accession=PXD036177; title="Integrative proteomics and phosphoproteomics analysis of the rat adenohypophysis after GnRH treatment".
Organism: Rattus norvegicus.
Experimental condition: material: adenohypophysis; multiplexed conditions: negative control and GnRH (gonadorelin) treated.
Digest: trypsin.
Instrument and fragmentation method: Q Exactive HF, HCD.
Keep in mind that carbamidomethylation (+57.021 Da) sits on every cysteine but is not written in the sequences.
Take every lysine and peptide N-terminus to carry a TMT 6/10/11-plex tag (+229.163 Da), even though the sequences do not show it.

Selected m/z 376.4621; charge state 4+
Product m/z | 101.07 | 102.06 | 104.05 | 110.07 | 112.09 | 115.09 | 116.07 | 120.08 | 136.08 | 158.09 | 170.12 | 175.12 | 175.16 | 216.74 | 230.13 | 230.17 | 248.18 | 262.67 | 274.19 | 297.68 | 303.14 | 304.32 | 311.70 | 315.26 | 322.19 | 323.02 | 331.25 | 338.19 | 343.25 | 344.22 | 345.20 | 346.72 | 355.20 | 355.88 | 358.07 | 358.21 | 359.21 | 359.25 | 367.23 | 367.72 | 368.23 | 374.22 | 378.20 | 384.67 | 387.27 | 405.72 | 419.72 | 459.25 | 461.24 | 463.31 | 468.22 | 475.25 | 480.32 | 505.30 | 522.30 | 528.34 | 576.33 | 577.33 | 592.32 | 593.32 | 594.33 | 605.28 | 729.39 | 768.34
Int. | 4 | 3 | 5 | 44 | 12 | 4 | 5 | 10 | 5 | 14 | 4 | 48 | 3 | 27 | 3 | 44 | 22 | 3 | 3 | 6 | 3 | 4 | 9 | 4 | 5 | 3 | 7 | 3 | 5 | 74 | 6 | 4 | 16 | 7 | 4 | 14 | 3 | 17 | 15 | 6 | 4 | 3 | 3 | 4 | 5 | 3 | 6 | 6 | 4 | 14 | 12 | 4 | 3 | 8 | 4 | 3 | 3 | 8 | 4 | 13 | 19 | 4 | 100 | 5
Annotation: 102.06: imm(E); 110.07: imm(H); 230.17: intact tag; 297.68: b3++; 355.20: b4++; 359.25: y1-NH3+; 367.23: b1+; 419.72: b5++; 461.24: b6-H2O++; 463.31: y2+; 480.32: b2+; 577.33: b3-NH3+
Candidates:
  HLNDETTSK 98%
Formula: C58[13C]8H109N15[15N]2O22
Matched intensity: 25%
Backbone bonds with an ion: 6 of 8
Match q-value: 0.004
From protein: Fam49b protein (Cyrib, B2GUZ9)
Organism: Rattus norvegicus
Precursor neutral mass: 1501.819 Da
Order taken from the database: S8-K9